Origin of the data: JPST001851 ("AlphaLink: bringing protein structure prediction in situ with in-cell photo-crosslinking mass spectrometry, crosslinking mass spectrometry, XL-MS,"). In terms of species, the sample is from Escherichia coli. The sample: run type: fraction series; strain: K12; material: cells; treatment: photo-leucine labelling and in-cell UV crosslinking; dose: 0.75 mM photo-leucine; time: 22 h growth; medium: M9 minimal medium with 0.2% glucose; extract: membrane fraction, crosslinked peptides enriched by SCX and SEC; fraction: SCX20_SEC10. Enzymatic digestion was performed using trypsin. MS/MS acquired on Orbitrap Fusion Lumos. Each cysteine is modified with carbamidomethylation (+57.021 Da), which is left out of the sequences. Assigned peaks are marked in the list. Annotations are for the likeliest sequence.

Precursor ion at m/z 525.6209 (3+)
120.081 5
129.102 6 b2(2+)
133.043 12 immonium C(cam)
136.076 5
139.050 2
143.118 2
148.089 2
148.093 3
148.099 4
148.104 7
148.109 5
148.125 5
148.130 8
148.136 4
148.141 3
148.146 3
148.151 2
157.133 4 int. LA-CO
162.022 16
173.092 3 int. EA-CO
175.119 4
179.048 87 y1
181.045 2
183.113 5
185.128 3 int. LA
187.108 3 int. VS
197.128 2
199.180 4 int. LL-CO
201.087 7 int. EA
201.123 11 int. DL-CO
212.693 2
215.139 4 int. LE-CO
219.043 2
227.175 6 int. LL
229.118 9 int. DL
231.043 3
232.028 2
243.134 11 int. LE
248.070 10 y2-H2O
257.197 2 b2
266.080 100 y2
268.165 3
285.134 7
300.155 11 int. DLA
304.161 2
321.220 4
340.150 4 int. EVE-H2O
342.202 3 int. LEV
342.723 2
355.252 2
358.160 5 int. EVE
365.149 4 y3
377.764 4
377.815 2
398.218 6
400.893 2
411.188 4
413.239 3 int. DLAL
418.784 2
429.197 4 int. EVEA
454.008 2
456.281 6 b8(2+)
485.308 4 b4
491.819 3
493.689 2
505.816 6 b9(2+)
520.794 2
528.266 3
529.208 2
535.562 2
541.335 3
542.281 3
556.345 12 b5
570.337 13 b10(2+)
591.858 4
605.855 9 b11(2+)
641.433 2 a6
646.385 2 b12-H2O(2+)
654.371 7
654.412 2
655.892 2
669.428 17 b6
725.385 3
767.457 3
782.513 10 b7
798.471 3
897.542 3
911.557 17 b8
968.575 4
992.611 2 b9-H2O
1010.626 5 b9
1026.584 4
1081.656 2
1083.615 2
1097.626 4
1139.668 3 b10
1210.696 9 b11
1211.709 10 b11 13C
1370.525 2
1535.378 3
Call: KKDLALLEVEAVSC
Certainty: high, 99%
Modifications: only the fixed ones; Calculated mass: 1573.8385 Da; Precursor error: +1.5 ppm; Explained intensity: 68%; Bonds covered: 11 of 13; Taxon: Escherichia coli